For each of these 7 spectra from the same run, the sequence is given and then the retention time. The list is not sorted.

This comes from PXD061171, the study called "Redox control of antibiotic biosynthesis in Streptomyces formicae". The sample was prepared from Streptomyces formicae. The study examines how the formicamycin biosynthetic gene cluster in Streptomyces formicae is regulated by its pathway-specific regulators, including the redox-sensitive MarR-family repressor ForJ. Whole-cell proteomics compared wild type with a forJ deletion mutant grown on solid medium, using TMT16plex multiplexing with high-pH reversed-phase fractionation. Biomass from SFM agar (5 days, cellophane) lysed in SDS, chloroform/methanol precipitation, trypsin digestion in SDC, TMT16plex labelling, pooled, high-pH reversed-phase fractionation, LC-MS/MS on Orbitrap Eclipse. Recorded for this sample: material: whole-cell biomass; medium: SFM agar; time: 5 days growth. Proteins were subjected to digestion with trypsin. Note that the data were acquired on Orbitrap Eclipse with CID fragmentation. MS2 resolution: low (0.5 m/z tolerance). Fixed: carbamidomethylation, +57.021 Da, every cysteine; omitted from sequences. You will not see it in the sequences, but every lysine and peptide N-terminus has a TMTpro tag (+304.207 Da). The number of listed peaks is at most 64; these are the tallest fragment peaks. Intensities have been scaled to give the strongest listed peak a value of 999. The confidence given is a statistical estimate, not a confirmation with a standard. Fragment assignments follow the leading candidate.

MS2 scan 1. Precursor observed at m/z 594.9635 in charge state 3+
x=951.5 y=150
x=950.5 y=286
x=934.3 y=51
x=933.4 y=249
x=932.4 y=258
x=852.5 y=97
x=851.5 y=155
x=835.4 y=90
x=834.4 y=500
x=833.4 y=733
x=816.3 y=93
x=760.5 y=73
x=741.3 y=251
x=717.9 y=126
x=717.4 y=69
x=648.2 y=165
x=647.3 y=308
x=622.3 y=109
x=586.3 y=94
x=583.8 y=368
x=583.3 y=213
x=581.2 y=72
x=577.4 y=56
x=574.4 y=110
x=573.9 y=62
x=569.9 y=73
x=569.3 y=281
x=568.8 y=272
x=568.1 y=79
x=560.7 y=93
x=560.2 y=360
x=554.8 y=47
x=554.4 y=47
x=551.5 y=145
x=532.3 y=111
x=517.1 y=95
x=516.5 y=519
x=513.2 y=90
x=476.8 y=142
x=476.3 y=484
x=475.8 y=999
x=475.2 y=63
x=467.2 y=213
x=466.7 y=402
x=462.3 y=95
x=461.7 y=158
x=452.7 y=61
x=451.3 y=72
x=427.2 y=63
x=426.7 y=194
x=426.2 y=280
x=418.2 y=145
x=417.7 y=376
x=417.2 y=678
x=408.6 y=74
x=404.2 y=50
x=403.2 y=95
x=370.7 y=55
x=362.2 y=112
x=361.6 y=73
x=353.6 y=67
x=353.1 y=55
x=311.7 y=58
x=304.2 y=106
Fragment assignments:
403.2: y3 +NNR
532.3: y4 +E
647.3: y5 +D
833.4: y6 +W
417.2: y6++
932.4: y7 +V
466.7: y7++
581.2: y9++ +TQ
475.2: b2 +LG
622.3: b3 +M(ox)
851.5: b5 +TQ
950.5: b6 +V
475.8: b6++
568.8: b7++ +W
648.2: y5 iso1
834.4: y6 iso1
852.5: b5 iso1
951.5: b6 iso1
Suggested sequence: LGM(ox)TQVWDENNR
ID confidence: 0.99
Elution time: 62.2 minutes

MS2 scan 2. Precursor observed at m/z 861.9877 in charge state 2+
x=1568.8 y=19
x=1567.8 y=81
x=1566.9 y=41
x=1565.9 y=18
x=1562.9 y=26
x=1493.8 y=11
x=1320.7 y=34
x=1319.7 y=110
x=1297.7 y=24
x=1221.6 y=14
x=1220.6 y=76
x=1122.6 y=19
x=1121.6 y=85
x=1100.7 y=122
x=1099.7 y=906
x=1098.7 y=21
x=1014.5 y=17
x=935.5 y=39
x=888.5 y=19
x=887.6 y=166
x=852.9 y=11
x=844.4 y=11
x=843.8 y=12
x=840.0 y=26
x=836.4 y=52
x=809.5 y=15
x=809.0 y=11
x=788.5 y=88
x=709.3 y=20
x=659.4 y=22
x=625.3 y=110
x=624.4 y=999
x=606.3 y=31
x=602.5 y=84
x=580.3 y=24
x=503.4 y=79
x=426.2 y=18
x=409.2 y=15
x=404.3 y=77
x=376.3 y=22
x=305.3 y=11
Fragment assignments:
426.2: y4
624.4: y6 +PT
836.4: y8 +PD
935.5: y9 +V
1121.6: y11 +GE
1220.6: y12 +V
1319.7: y13 +V
404.3: b1 +V
503.4: b2 +V
602.5: b3 +V
659.4: b4 +G
788.5: b5 +E
887.6: b6 +V
1099.7: b8 +PD
1297.7: b10 +PT
606.3: y6-H2O
376.3: a1
625.3: y6 iso1
888.5: b6 iso1
1100.7: b8 iso1
1122.6: y11 iso1
1221.6: y12 iso1
1320.7: y13 iso1
Suggested sequence: VVVGEVPDPTPGPR
ID confidence: 0.99
Elution time: 65.7 minutes

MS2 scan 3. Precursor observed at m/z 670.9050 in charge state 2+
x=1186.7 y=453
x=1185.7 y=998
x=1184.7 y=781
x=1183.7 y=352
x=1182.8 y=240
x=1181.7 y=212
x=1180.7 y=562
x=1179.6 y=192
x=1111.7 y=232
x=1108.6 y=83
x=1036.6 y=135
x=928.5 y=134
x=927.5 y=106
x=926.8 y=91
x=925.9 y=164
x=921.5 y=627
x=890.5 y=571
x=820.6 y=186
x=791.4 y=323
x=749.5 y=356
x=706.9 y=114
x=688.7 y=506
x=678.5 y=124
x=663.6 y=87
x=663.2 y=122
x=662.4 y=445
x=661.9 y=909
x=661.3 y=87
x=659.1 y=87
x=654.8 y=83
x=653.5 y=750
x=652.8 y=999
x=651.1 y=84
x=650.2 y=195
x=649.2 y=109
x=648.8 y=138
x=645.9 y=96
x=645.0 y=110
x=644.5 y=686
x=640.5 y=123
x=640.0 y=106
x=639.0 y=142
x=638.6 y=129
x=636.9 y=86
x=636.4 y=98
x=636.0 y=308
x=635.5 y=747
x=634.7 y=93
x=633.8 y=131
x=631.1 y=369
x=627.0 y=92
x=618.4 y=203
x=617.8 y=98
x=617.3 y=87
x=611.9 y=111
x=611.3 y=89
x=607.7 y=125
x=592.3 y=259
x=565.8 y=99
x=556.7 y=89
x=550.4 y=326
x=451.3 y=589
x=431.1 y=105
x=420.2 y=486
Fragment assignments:
451.3: y1 +K
550.4: y2 +V
678.5: y3 +Q
749.5: y4 +A
820.6: y5 +A
921.5: y6 +T
420.2: b1 +D
592.3: b3 +TA
791.4: b5 +AQ
890.5: b6 +V
661.9: prec-H2O++
Suggested sequence: DTAAQVK
ID confidence: 0.99
Elution time: 44.9 minutes

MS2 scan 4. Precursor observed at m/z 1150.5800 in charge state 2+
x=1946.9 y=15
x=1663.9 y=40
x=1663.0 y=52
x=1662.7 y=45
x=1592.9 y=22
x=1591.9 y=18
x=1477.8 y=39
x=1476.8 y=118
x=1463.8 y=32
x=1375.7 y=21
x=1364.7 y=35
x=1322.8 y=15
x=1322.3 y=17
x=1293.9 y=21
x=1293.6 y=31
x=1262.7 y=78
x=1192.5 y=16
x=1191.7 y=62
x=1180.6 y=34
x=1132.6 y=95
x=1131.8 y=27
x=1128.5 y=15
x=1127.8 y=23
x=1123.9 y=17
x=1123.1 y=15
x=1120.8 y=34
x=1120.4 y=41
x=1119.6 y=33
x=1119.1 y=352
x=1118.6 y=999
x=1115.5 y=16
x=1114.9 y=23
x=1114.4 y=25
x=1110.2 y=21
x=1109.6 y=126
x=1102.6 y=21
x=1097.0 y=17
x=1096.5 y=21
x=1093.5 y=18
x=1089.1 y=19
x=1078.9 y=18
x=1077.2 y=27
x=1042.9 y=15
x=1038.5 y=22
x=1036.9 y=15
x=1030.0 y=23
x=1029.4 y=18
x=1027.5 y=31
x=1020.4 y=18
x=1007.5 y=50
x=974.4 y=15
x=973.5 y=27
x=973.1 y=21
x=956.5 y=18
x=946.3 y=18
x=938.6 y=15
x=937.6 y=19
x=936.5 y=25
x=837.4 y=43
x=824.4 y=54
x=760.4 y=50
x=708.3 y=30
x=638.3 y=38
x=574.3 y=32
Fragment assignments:
708.3: y6
837.4: y7 +E
936.5: y8 +V
1007.5: y9 +A
1191.7: y11 +AL
1262.7: y12 +A
1375.7: y13 +L
1476.8: y14 +T
1663.0: y16 +AD
638.3: b3 +AM(ox)D
824.4: b5 +AD
1038.5: b7 +TL
1109.6: b8 +A
1180.6: b9 +A
1293.6: b10 +L
1364.7: b11 +A
1463.8: b12 +V
1592.9: b13 +E
1102.6: y10-H2O
937.6: y8 iso1
1192.5: y11 iso1
1477.8: y14 iso1
1663.9: y16 iso1
Suggested sequence: AM(ox)DADTLAALAVEVFGDDR
ID confidence: 0.90
Elution time: 107.8 minutes

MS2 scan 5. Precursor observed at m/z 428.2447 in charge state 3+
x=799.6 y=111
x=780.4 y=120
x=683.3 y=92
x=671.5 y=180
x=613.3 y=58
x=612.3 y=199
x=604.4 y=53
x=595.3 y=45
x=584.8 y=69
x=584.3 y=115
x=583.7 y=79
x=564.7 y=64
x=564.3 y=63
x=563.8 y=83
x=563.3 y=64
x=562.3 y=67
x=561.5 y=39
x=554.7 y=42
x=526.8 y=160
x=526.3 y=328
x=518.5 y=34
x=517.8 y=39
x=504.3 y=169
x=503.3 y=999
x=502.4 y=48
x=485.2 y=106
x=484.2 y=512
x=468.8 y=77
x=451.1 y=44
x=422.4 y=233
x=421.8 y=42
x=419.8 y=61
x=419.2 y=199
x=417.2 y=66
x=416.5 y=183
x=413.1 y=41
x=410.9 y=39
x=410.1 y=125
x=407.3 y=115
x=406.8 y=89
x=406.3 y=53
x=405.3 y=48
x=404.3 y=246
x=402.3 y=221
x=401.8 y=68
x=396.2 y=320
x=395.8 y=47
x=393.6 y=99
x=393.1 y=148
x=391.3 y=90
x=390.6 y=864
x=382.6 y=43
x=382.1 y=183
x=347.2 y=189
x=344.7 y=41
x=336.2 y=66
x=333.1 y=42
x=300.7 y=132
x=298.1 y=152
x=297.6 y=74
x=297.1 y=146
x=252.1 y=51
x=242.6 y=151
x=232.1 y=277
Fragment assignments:
232.1: y2 +GR
347.2: y3 +D
484.2: y4 +H
242.6: y4++
612.3: y5 +Q
683.3: y6 +A
780.4: y7 +P
390.6: y7++
404.3: b1 +V
503.3: b2 +V
671.5: b4 +PA
336.2: b4++
799.6: b5 +Q
468.8: b6++ +H
526.3: b7++ +D
595.3: y5-NH3
422.4: prec-H2O+++
405.3: b1 iso1
485.2: y4 iso1
504.3: b2 iso1
613.3: y5 iso1
Suggested sequence: VVPAQHDGR
ID confidence: 0.99
Elution time: 36.9 minutes

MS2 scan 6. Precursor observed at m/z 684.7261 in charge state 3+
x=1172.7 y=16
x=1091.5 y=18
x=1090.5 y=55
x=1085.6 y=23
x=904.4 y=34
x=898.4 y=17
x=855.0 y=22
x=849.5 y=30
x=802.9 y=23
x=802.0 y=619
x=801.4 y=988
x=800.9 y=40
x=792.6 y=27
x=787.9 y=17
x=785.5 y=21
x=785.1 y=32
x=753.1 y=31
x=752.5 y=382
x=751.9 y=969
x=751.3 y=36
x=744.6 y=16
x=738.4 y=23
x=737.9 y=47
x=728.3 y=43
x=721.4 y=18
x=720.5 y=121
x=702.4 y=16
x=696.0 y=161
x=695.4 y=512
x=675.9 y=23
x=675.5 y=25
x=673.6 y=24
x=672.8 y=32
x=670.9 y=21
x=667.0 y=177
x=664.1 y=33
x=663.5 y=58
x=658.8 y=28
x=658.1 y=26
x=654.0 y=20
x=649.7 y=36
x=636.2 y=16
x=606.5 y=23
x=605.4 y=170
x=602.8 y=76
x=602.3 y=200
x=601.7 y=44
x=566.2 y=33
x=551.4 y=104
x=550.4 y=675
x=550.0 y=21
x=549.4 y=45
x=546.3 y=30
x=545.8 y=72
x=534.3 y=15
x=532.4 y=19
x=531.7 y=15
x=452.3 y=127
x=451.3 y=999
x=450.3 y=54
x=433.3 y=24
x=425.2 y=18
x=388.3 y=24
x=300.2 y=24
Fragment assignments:
451.3: y1 +K
550.4: y2 +V
663.5: y3 +L
720.5: y4 +G
849.5: y5 +E
675.9: y9++
433.3: b1 +Q
534.3: b2 +T
605.4: b3 +A
904.4: b6 +PSD
1090.5: b7 +W
545.8: b7++
602.3: b8++ +L
695.4: b10++ +EG
751.9: b11++ +L
801.4: b12++ +V
667.0: b9++ or y9-H2O++
452.3: y1 iso1
551.4: y2 iso1
606.5: b3 iso1
721.4: y4 iso1
1091.5: b7 iso1
Suggested sequence: QTAPSDWLEGLVK
ID confidence: 0.99
Elution time: 94.5 minutes

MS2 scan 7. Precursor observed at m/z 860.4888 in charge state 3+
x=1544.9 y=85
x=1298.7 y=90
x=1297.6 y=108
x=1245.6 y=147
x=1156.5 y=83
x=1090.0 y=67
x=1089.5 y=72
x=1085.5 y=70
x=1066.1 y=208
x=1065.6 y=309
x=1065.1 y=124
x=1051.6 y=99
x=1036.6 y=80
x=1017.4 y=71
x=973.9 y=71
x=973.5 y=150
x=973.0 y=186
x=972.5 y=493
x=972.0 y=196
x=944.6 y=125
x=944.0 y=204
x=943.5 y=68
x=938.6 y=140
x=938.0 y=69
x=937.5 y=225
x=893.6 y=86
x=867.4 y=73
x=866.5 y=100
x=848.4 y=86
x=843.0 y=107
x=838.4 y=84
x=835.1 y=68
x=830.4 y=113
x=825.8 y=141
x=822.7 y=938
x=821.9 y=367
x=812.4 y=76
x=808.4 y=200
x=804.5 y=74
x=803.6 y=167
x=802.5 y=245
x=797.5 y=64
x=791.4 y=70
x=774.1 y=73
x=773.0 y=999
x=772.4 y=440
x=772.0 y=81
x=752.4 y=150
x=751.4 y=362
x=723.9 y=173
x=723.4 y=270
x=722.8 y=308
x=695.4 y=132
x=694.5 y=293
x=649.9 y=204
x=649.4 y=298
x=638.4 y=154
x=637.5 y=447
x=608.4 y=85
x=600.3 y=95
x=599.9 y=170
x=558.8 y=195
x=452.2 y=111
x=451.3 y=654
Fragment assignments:
451.3: y1 +K
637.5: y2 +W
694.5: y3 +G
751.4: y4 +G
866.5: y5 +D
937.5: y6 +A
1036.6: y7 +V
1017.4: y17++
802.5: b6
1085.5: b9 +PAD
599.9: b10++ +I
1297.6: b11 +V
649.4: b11++
722.8: b12++ +F
772.4: b13++ +V
821.9: b14++ +V
943.5: b17++ +ADG
972.5: b18++ +G
1065.6: b19++ +W
944.6: y15-H2O++
848.4: y5-H2O or b15-H2O++
452.2: y1 iso1
638.4: y2 iso1
695.4: y3 iso1
752.4: y4 iso1
1298.7: b11 iso1
Suggested sequence: AVAAGQPADIVFVVADGGWK
ID confidence: 0.99
Elution time: 102.6 minutes